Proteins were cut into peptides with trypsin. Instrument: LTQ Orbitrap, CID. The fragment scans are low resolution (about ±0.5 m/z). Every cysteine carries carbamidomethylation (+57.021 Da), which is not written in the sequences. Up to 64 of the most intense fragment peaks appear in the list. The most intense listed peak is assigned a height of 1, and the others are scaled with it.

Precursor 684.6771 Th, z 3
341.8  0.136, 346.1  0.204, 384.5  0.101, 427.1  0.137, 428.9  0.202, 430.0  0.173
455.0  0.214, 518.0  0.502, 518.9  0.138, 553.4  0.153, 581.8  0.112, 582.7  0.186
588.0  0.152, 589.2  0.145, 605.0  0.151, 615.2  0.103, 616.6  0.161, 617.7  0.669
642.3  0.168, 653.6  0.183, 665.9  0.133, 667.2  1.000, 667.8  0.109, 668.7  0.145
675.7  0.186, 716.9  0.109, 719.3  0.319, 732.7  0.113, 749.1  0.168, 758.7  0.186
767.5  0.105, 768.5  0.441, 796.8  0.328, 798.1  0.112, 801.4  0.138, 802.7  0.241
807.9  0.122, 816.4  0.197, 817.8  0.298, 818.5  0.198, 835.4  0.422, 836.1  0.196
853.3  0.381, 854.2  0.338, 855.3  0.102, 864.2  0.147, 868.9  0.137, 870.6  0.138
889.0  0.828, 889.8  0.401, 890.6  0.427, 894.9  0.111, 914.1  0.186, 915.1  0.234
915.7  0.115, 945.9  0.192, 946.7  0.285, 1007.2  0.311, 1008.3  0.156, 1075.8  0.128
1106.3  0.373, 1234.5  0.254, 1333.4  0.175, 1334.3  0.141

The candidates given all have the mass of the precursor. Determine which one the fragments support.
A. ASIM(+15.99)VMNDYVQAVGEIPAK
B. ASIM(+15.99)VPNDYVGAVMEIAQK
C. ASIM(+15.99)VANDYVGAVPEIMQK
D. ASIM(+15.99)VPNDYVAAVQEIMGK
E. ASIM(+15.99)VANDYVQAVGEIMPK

The answer is B, ASIM(+15.99)VPNDYVGAVMEIAQK.

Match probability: 0.99
Peak annotations: 346.1 (y3 +AQK) | 719.3 (y6 +MEI) | 818.5 (y7 +V) | 605.0 (y11^2) | 817.8 (y15^2) | 890.6 (y16^2 +M(+15.99)) | 518.0 (b5) | 615.2 (b6 +P) | 1007.2 (b9 +NDY) | 1106.3 (b10 +V) | 582.7 (b11^2 +G) | 1234.5 (b12 +A) | 617.7 (b12^2) | 1333.4 (b13 +V) | 667.2 (b13^2) | 732.7 (b14^2 +M) | 889.8 (b17^2 +EIA) | 801.4 (y7-NH3) | 518.9 (b5 13C) | 1008.3 (b9 13C) | 1334.3 (b13 13C)